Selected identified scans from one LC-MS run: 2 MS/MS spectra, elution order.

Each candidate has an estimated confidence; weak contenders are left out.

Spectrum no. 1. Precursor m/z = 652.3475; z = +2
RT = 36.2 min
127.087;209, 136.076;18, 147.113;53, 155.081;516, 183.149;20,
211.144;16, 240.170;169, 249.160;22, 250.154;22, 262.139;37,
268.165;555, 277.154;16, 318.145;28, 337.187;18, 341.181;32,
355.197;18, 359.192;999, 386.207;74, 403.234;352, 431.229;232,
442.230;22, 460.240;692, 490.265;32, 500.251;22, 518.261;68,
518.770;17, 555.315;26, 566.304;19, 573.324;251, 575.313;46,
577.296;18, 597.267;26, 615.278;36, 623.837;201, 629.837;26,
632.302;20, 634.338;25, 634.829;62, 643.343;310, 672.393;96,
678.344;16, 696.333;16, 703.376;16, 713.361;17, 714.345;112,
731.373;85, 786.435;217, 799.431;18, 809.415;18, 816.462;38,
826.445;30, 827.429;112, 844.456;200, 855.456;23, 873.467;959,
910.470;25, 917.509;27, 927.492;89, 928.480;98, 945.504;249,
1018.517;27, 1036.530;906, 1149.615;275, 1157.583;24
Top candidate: GPLYSNVLTPDK, probability 0.99
Mods: none | Calculated mass: 1302.6820 Da | Mass error: -1.2 ppm | Explained intensity: 96% | Stretches of unproven order: none
Peak labels: a2 at 127.087, Imm-Y at 136.076, y1 at 147.113, b2 at 155.081, int PL-CO at 183.149, int PL at 211.144, a3 at 240.170, int LY-CO at 249.160, b3-H2O at 250.154, y2 at 262.139, b3 at 268.165, int LY at 277.154, y3-H2O at 341.181, y3 at 359.192, a4 at 403.234, b4 at 431.229, y4-H2O at 442.230, y4 at 460.240, a5 at 490.265, b5-H2O at 500.251, b5 at 518.261, y9++ at 518.770, y5-H2O at 555.315, y10-H2O++ at 566.304, y5 at 573.324, y10++ at 575.313, b6-NH3 at 615.278, y11++ at 623.837, b6 at 632.302, p-H2O++ at 643.343, y6 at 672.393, a7 at 703.376, b7-H2O at 713.361, b7-NH3 at 714.345, b7 at 731.373, y7 at 786.435, a8 at 816.462, b8-H2O at 826.445, b8-NH3 at 827.429, b8 at 844.456, y8-H2O at 855.456, y8 at 873.467, a9 at 917.509, b9-H2O at 927.492, b9-NH3 at 928.480, b9 at 945.504, y9-H2O at 1018.517, y9 at 1036.530, y10 at 1149.615, b11 at 1157.583

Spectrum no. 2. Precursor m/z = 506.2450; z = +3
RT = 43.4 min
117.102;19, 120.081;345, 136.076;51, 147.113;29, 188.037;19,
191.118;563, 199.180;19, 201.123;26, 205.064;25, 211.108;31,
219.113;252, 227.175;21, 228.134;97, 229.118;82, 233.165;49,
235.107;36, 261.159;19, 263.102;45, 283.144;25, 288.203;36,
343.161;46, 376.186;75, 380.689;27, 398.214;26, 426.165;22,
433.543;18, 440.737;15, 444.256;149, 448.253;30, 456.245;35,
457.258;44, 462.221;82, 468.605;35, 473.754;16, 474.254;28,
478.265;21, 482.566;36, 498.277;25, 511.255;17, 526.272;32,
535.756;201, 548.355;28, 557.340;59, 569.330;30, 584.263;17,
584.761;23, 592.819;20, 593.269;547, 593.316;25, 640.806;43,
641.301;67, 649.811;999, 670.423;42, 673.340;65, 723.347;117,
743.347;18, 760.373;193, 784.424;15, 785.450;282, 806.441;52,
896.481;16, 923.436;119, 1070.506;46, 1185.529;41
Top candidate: AFIDFYSFQNHK, probability 0.99
Mods: none | Calculated mass: 1515.7147 Da | Mass error: -1.0 ppm | Explained intensity: 77% | Stretches of unproven order: N10-H11
Peak labels: Imm-F at 120.081, Imm-Y at 136.076, y1 at 147.113, a2 at 191.118, int ID-CO at 201.123, b2 at 219.113, int ID at 229.118, int FI-CO at 233.165, int SF at 235.107, int FI at 261.159, int DF at 263.102, int FID at 376.186, y6++ at 380.689, y3 at 398.214, int DFY at 426.165, y10+++ at 433.543, y7++ at 462.221, y11+++ at 482.566, y4 at 526.272, y8++ at 535.756, y9-H2O++ at 584.263, y9-NH3++ at 584.761, y9++ at 593.269, y10-H2O++ at 640.806, y10-NH3++ at 641.301, y10++ at 649.811, y5 at 673.340, y11++ at 723.347, y6-NH3 at 743.347, y6 at 760.373, y7 at 923.436, y8 at 1070.506, y9 at 1185.529

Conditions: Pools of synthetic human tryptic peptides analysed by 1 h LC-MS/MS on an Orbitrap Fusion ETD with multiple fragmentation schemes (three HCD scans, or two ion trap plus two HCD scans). Sample conditions: run type: standard. Tandem mass spectra were obtained by HCD. Material: synthetic peptides.